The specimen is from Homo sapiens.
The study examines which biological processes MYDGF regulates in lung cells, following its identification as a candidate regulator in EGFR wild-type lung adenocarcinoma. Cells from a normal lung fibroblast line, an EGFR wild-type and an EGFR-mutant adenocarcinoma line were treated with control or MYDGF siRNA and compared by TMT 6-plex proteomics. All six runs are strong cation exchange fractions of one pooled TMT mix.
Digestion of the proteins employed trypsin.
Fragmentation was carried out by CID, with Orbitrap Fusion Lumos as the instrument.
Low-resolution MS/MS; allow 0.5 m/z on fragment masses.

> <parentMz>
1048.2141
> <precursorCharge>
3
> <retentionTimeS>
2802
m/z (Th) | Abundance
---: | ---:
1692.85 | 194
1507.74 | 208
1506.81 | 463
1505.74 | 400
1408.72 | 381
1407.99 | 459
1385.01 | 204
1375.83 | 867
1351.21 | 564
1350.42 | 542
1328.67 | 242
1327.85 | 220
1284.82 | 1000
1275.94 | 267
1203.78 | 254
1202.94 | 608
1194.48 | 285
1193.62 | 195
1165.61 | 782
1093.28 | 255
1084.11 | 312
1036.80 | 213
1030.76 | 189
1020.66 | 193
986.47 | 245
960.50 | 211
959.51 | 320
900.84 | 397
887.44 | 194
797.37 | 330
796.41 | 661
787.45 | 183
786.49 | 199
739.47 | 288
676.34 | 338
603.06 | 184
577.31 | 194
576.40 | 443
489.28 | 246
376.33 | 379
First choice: [TMT6plex]-IGWSLTTSGM[Oxidation]LLGEEEFSYGYSLK[TMT6plex]
Confidence: very likely
Modified residues: a TMT 6/10/11-plex tag on the N-terminus, oxidation on M10 and a TMT 6/10/11-plex tag on K24 | Molecular formula: C138[13C]8H222N28[15N]2O44S | Calculated mass: 3141.5986 Da | Precursor mass error: +7.0 ppm | Organism: Homo sapiens | Neutral mass: 3141.620 Da | Stretches of unproven order: I1-L5, T7-L12, G13-E16, F17-S18
Fragment annotation:
376.33: y1
489.28: y2
576.40: y3
577.31: y3 iso1
739.47: y4
786.49: b5
796.41: y5
797.37: y5 iso1
887.44: b6
959.51: y6
960.50: y6 iso1
1193.62: y8
1202.94: b20 2+
1327.85: b22 2+
1505.74: b12
1506.81: b12 iso1